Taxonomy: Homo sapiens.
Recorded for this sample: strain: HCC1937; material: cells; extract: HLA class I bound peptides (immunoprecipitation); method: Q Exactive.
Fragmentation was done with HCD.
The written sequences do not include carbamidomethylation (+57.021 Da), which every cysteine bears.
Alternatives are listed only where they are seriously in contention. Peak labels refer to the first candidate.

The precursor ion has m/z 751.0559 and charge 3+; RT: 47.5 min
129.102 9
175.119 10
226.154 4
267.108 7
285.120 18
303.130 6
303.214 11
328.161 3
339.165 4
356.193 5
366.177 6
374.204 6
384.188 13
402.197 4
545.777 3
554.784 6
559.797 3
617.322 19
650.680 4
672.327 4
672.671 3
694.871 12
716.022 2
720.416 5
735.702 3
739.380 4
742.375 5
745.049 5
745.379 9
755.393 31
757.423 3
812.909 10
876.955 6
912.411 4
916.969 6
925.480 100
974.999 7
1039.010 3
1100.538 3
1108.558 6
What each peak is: 175.119 (y1), 303.214 (y2), 1100.538 (y9), 755.393 (y13^2+), 812.909 (y14^2+), 876.955 (y15^2+), 925.480 (y16^2+), 303.130 (b4), 402.197 (b5), 742.375 (b8), 1039.010 (b20^2+), 672.327 (y5-H2O), 916.969 (y16-NH3^2+), 285.120 (b4-H2O), 384.188 (b5-H2O), 374.204 (a5), 745.049 (p-H2O^3+), 745.379 (p-NH3^3+), 226.154 (internal-PK)
Best hit: GGSTVPKDGPVRPQNAEEEKR, probability 90%
Molecular formula: C93H155N31O34
Monoisotopic mass: 2250.1353 Da
Error: +4.7 ppm
Backbone bonds with an ion: 8 of 20
Protein: Zinc transporter SLC39A7 (SLC39A7, Q92504)
Protein positions: 291-311
Precursor neutral mass: 2250.146 Da
Order not shown by the fragments: G1-T4, G9-R12, P13-E19